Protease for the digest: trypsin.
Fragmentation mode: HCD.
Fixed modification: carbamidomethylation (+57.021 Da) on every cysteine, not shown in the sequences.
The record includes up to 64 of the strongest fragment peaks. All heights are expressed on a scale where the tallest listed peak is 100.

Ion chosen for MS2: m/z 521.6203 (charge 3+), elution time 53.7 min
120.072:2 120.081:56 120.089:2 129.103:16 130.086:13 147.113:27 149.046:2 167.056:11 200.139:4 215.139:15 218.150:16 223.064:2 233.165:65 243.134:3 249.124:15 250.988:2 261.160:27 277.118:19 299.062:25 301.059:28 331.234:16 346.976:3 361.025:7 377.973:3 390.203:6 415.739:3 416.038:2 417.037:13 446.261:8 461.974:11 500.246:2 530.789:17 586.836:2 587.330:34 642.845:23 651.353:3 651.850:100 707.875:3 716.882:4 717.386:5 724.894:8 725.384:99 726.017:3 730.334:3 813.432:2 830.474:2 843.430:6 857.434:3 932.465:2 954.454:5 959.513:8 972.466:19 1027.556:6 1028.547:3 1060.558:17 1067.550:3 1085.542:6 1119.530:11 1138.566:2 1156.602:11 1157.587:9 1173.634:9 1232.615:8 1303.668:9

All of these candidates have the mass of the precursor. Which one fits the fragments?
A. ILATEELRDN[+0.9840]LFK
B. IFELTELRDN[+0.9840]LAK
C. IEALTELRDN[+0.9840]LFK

B fits best. Matching b and y ions: 3 for A, 16 for B and 4 for C.

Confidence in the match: very strong
Fragment assignments:
y1: 147.113
y2: 218.150
y3: 331.234
y4: 446.261
y6: 717.386
y7: 830.474
y7++: 415.739
y8: 959.513
y9: 1060.558
y9++: 530.789
y10++: 587.330
y11++: 651.850
y12++: 725.384
b2: 261.160
b3: 390.203
b10: 1232.615
y1-H2O: 129.103
y1-NH3: 130.086
y2-H2O: 200.139
y11-H2O++: 642.845
a2: 233.165
internal-LT: 215.139
internal-EL: 243.134
internal-FE-CO: 249.124
internal-FE: 277.118
internal-LRDN[+0.9840]: 500.246
immonium F: 120.081